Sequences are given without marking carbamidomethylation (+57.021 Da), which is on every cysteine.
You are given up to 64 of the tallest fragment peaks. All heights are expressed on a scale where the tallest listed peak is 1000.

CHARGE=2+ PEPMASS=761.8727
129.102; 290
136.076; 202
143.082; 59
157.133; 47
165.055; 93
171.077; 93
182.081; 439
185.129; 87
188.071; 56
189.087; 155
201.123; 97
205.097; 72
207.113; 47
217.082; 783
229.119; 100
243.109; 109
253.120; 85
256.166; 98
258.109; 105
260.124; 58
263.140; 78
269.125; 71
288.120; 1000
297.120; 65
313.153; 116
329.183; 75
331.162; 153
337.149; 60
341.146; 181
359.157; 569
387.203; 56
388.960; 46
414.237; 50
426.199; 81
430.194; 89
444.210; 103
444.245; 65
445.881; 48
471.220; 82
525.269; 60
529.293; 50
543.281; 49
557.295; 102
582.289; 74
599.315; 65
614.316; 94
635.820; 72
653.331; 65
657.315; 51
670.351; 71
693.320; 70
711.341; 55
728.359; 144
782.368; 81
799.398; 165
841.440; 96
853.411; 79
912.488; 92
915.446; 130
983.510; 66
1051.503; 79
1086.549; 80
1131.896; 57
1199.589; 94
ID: TDAAIAEKDLGNAAY
Match confidence: 99%
Calculated mass: 1521.7311 Da
Matched intensity: 63%
Protein: Stress-induced-phosphoprotein 1 (sti-1, O16259)
Species: Caenorhabditis elegans
Measured neutral mass: 1521.731 Da
Order not shown by the fragments: E7-D9, L10-N12
Ion assignments: y1 182.081 | y2 253.120 | y10 1051.503 | y14++ 711.341 | b2 217.082 | b3 288.120 | b4 359.157 | b6 543.281 | b9 915.446 | b12 1199.589 | b13++ 635.820 | b4-H2O 341.146 | b6-H2O 525.269 | a2 189.087 | a3 260.124 | a4 331.162 | internal-AA 143.082 | internal-AI-CO 157.133 | internal-AI 185.129 | internal-DL-CO 201.123 | internal-DL 229.119 | internal-GNA 243.109 | internal-AAI 256.166 | internal-DAA 258.109 | internal-AEK 329.183 | internal-KDLG 414.237 | internal-AEKD 444.210 | Imm-Y 136.076

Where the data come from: Taxon: Caenorhabditis elegans. The sample: strain: syp-4::ha(ie29); gfp::cosa-1(meIs8); genotype: HA-tagged SYP-4, GFP-tagged COSA-1; material: meiotic nuclei from germline; time: young adult (48 hours after L1); medium: peptone-enriched nematode growth medium with E. coli OP50; treatment: bait: anti-HA antibody (SYP-4::HA); extract: anti-HA immunoprecipitation, in-gel digestion. Protease for the digest: chymotrypsin.